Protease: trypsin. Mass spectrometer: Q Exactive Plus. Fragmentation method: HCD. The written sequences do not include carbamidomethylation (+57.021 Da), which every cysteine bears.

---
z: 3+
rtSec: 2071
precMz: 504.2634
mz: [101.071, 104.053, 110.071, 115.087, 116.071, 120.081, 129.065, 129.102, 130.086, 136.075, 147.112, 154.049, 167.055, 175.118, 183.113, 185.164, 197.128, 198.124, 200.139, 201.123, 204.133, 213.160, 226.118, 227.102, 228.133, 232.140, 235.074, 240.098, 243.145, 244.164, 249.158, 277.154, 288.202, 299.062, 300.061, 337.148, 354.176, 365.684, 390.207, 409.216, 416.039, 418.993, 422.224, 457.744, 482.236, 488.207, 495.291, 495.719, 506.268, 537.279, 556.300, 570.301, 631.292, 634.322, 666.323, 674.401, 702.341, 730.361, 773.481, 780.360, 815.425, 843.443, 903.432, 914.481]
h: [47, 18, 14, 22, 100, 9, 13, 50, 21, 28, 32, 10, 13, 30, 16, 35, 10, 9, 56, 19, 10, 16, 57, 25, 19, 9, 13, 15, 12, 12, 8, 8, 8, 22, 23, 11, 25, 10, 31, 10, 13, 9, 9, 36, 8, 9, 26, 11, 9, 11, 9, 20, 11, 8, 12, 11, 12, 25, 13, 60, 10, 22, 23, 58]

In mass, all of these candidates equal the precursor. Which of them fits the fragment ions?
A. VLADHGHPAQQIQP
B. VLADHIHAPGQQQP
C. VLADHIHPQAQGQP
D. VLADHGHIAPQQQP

Best fit: D

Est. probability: 99%
Interpreted peaks:
m/z 116.071: y1
m/z 213.160: b2
m/z 730.361: b7
m/z 365.684: b7^2+
m/z 843.443: b8
m/z 422.224: b8^2+
m/z 914.481: b9
m/z 457.744: b9^2+
m/z 506.268: b10^2+
m/z 570.301: b11^2+
m/z 634.322: b12^2+
m/z 226.118: y2-H2O
m/z 227.102: y2-NH3
m/z 354.176: y3-H2O
m/z 482.236: y4-H2O
m/z 185.164: a2
m/z 101.071: imm(Q)
m/z 110.071: imm(H)